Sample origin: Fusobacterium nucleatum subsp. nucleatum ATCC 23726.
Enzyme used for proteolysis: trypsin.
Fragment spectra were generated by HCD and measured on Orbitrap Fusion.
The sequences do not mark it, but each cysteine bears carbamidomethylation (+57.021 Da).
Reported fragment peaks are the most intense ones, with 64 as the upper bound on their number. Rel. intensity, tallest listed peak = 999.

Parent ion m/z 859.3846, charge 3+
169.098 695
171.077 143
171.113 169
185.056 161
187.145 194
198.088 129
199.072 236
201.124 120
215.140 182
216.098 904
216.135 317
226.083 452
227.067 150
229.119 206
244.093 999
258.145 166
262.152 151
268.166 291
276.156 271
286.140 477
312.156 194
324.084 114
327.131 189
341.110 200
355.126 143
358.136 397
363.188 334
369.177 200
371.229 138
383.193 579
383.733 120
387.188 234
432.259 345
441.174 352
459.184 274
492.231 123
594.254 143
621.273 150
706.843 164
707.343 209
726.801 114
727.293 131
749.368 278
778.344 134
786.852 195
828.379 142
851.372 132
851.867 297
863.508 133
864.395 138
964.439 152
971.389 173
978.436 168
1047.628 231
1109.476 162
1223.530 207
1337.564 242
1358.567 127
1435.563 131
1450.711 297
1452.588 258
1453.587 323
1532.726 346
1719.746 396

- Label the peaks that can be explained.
  int. PA (169.10), int. GI (171.11), int. TL-CO (187.15), int. LD-CO (201.12), int. TL (215.14), a(2) (216.10), int. SK (216.14), b(2)-H2O (226.08), b(2)-NH3 (227.07), int. LD (229.12), b(2) (244.09), y(2)-H2O (258.15), int. GIP (268.17), y(2) (276.16), int. LDG (286.14), b(3)-NH3 (341.11), b(3) (358.14), y(3) (363.19), int. KEE-H2O (369.18), int. DGIP (383.19), int. KEE (387.19), b(4)-H2O (441.17), b(4) (459.18), y(4) (492.23), y(5) (621.27), y(12) 2+ (726.80), b(7)-NH3 (727.29), y(6) (749.37), y(15)-H2O 2+ (851.37), y(15)-NH3 2+ (851.87), y(7) (864.40), y(8) (978.44), y(9) (1109.48), y(10) (1223.53), y(11) (1337.56), y(12)-NH3 (1435.56), y(12) (1452.59), y(12) isotope (1453.59), y(15) (1719.75)

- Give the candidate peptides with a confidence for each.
  NENTLDGIPAVDNNMNDKEESKE
Posterior probability: 0.99
Alternative assignments: none close

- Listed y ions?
  y2, y3, y4, y5, y6, y7, y8, y9, y10, y11, y12 and y15.

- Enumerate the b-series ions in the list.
  b2, b3 and b4.